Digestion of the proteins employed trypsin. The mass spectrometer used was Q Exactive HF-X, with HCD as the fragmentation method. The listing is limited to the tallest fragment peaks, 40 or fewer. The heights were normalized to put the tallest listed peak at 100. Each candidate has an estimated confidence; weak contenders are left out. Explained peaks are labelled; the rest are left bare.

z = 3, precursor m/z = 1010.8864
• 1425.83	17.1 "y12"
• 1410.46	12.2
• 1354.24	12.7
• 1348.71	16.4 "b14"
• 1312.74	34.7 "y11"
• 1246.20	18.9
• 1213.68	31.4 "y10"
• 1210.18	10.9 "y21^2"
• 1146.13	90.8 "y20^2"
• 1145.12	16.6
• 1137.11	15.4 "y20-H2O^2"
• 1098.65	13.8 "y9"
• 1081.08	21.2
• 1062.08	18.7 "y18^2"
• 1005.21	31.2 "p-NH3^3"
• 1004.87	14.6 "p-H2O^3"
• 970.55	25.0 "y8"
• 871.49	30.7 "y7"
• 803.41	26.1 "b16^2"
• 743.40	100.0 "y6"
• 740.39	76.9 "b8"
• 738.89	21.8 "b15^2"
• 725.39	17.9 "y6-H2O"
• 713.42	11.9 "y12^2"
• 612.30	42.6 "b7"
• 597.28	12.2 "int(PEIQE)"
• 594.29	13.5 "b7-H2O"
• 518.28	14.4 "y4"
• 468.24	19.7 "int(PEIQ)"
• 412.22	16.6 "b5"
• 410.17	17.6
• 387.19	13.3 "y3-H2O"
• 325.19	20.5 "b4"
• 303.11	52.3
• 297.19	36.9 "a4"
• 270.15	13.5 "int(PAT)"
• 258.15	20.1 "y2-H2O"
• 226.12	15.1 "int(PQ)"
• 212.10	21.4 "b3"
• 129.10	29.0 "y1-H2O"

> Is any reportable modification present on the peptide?
No modification to report.

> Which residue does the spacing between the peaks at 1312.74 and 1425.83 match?
A residue mass of 113.08, that of leucine or isoleucine (L/I), matches the observed gap of 113.09.

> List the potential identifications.
PGGLSEAKPATPEIQEIVDKVKPQLEEK - 99%

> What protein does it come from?
Cystatin-A (CSTA, P01040), residues 3 to 30.

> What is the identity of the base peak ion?
The signal at m/z 743.40 is annotated y6: the last 6 residues (PQLEEK), charge 1+.

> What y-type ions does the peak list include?
y4, y6, y7, y8, y9, y10, y11, y12, y18, y20 and y21.

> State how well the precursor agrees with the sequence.
Theoretical m/z = 1010.8834, thus error = +2.9 ppm.